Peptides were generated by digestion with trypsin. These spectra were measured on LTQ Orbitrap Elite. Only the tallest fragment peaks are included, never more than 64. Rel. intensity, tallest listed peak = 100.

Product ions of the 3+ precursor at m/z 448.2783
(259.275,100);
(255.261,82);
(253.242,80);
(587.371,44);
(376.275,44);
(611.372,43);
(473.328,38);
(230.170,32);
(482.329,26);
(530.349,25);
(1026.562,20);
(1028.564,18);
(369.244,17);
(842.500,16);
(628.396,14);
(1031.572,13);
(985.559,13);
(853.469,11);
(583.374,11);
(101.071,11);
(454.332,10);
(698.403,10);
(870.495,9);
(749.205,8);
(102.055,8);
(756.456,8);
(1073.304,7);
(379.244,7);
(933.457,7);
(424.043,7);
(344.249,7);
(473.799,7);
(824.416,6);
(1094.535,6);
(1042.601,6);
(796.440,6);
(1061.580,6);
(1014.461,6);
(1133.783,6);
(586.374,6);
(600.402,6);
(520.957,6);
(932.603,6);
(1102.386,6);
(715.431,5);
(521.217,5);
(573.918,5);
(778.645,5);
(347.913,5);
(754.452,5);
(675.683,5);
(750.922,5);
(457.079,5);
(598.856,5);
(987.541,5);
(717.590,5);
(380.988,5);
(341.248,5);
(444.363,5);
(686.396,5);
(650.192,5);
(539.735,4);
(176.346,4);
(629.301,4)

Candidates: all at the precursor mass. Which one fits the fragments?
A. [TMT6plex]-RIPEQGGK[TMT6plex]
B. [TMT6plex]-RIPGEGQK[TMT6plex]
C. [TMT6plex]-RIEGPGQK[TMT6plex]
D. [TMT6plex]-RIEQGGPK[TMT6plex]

Option D. Number of matched b and y ions: 1 for A, 1 for B, 3 for C and 8 for D.

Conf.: 99%
Annotated peaks: y_1 = 376.275; y_2 = 473.328; y_3 = 530.349; y_4 = 587.371; y_5 = 715.431; b_3 = 628.396; b_4 = 756.456; b_6 = 870.495; y_5-17 = 698.403; b_2-17 = 482.329; b_3-17 = 611.372; b_6-17 = 853.469; a_3 = 600.402; a_6 = 842.500; Imm-Q = 101.071; Imm-E = 102.055; tag ion = 230.170